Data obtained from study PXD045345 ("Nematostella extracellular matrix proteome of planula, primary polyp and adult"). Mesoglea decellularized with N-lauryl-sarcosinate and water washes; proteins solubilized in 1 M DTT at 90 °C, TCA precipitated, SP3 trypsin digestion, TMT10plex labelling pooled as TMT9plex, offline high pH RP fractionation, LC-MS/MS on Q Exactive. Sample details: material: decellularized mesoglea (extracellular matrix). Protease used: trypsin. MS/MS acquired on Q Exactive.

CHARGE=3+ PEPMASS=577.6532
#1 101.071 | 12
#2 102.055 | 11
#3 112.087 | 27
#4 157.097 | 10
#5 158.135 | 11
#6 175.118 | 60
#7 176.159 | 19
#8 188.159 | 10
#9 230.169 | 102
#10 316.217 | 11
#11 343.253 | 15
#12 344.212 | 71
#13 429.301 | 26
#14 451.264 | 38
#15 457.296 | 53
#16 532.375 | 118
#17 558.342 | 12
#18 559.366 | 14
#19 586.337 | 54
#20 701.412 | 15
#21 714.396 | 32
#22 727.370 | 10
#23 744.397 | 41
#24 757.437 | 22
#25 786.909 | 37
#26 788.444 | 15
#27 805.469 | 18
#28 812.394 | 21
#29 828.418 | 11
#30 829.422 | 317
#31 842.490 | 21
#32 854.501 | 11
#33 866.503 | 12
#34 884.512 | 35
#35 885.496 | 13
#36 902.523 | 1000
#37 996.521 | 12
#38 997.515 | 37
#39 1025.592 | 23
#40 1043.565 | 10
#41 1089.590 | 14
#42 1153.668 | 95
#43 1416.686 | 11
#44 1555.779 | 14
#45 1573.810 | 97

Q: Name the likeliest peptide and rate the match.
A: [+229.1629]-NIEQDPSGEK[+229.1629]R - 99%

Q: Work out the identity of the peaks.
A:
  175.118 y1
  532.375 y2
  805.469 y5
  902.523 y6
  344.212 b1
  457.296 b2
  586.337 b3
  714.396 b4
  829.422 b5
  701.412 y4-NH3
  788.444 y5-NH3
  884.512 y6-H2O
  885.496 y6-NH3
  812.394 b5-NH3
  316.217 a1
  429.301 a2
  558.342 a3
  101.071 imm Q
  102.055 imm E
  112.087 imm R-NH3
  230.169 intact tag

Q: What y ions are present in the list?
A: y1, y2, y5 and y6.

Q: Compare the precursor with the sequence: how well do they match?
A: From the calculated m/z, 577.6528, an error of +0.8 ppm follows.